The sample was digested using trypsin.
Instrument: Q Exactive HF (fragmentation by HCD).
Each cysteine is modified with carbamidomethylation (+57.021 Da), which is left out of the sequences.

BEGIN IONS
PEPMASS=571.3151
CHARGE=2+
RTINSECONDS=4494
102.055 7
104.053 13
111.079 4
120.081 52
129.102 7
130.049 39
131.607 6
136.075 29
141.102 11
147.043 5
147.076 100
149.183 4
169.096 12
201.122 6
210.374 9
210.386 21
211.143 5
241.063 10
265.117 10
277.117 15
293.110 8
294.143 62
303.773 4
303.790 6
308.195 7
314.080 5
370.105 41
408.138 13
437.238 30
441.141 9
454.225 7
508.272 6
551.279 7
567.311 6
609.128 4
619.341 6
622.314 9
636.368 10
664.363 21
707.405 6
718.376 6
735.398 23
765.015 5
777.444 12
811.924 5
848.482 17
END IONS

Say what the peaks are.
y(1) +Q at 147.076, y(2) +F at 294.143, b(2) +AP at 169.096, b(5) +PLE at 508.272, b(6) +N at 622.314, b(7) +L at 735.398, b(8) +I at 848.482, y(1)-NH3 at 130.049, y(2)-NH3 at 277.117, b(7)-NH3 at 718.376, a(2) at 141.102, a(7) at 707.405, int. PL at 211.143, int. PPL at 308.195, int. PPLE at 437.238, int. PLEN at 454.225, int. PPLEN at 551.279, int. PLENL at 567.311, int. PPLENL at 664.363, imm E at 102.055, imm F at 120.081

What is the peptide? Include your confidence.
APPLENLIFQ (confidence 99%)

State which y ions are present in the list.
y1 and y2.

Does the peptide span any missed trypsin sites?
Missed cleavages: none.